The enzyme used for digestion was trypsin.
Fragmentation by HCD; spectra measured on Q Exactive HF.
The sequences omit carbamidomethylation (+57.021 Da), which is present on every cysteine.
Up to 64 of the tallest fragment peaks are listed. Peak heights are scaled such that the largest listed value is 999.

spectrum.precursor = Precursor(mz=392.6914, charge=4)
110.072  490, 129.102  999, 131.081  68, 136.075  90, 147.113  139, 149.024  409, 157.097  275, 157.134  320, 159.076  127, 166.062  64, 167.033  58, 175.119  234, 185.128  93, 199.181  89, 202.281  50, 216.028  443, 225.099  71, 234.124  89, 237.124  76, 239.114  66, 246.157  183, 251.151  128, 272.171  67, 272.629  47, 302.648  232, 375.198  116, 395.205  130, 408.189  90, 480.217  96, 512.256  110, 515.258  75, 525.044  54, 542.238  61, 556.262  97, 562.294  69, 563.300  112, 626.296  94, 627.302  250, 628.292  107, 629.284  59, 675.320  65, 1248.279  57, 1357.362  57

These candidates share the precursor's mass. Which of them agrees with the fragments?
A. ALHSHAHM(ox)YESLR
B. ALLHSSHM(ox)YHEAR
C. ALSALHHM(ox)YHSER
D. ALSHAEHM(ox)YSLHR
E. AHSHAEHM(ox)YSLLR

Choice B, ALLHSSHM(ox)YHEAR. Per candidate, the matched b and y ions number 2 for A, 6 for B, 2 for C, 2 for D and 1 for E.

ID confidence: very strong, 99%
Matched peaks:
y1 +R	175.119
y2 +A	246.157
y3 +E	375.198
y4 +H	512.256
y5 +Y	675.320
b2 +AL	185.128
a2	157.134
immonium H	110.072
immonium Y	136.075